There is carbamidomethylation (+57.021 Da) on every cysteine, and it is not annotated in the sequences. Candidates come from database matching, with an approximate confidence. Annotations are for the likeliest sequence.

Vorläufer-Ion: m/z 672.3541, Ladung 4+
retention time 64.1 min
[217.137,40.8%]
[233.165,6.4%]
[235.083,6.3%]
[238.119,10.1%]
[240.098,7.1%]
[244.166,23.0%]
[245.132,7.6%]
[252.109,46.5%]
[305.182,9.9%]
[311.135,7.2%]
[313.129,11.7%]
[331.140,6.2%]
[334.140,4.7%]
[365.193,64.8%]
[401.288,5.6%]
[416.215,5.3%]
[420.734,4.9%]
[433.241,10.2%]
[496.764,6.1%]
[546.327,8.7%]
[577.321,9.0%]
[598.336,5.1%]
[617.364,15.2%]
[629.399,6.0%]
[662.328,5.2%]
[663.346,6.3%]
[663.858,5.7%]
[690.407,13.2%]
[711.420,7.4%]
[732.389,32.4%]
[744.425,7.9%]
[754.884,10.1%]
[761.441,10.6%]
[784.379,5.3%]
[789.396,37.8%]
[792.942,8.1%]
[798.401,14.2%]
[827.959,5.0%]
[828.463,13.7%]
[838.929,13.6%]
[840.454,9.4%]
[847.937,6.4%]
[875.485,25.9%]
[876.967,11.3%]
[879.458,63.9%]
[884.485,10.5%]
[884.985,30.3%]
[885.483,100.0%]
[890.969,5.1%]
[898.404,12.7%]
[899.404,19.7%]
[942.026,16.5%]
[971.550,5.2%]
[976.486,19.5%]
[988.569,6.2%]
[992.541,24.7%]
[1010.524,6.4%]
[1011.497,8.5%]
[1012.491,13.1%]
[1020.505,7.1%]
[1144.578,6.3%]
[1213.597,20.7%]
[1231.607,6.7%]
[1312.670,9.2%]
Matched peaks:
- 305.182: y3 +SAK
- 433.241: y4 +Q
- 546.327: y5 +I
- 617.364: y6 +A
- 732.389: y7 +D
- 879.458: y8 +F
- 992.541: y9 +I
- 252.109: b2 +NH
- 365.193: b3 +I
- 754.884: b15 2+
- 798.401: b16 2+ +S
- 847.937: b17 2+ +V
- 416.215: y4-NH3
- 235.083: b2-NH3
- 662.328: b13-NH3 2+
- 789.396: b16-H2O 2+
- 838.929: b17-H2O 2+
- 334.140: int(FDA)
Candidate: NHIPVVAQHTGADPASVIFDAIQSAK [90%]
Chemical formula: C119H188N34O37 | Calculated mass: 2685.3875 Da | Bonds covered: 11 of 25 | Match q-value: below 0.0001 | From protein: Signal recognition particle receptor FtsY (ftsY, A0A6L9JNB7) | Measured neutral mass: 2685.387 Da | Residues whose order the peaks leave open: N1-H2, P4-A15, S24-K26
Probable second peptide in the scan: MINANRPIMNLDLDLLR (3+), giving b2 245.132, y3 401.288, y5 629.399, y6 744.425, y8 971.550

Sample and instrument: Taxon: Photorhabdus laumondii. The digesting enzyme was trypsin. MS/MS acquired on Q Exactive.